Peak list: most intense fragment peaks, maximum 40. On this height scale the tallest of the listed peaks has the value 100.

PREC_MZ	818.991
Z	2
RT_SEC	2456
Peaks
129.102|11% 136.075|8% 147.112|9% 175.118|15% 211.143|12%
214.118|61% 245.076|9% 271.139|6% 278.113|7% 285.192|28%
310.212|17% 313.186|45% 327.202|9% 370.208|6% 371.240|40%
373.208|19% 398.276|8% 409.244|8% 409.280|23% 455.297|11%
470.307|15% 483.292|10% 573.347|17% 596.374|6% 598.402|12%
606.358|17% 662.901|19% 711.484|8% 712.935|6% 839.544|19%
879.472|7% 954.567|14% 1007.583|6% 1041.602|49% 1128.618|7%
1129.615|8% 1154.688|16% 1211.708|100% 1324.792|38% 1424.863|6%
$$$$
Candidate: GGVVIGISDQLKVPVR
ID confidence: very high, 99%
Mods: none; Chemical formula: C73H129N21O21; Intensity explained: 71%; Bonds covered: 12 of 15; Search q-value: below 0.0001; Protein's organism: Prevotella intermedia
Ions assigned: [(175.118, "y1"), (214.118, "b3"), (285.192, "a4"), (313.186, "b4"), (371.240, "y3"), (455.297, "a6"), (470.307, "y4"), (483.292, "b6"), (596.374, "b7"), (598.402, "y5"), (606.358, "y11 2+"), (662.901, "y12 2+"), (711.484, "y6"), (839.544, "y7"), (954.567, "y8"), (1041.602, "y9"), (1154.688, "y10"), (1211.708, "y11"), (1324.792, "y12")]

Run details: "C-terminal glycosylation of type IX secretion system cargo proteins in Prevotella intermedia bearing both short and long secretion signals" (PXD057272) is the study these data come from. Taxonomy: Prevotella intermedia ATCC 25611 = DSM 20706. Recorded for this sample: strain: ATCC 25611; medium: brain-heart infusion and tryptic soy broth with hemin, vitamin K and cysteine; time: 24 h growth. Digestion: trypsin. Analysis was carried out on Orbitrap Fusion Lumos.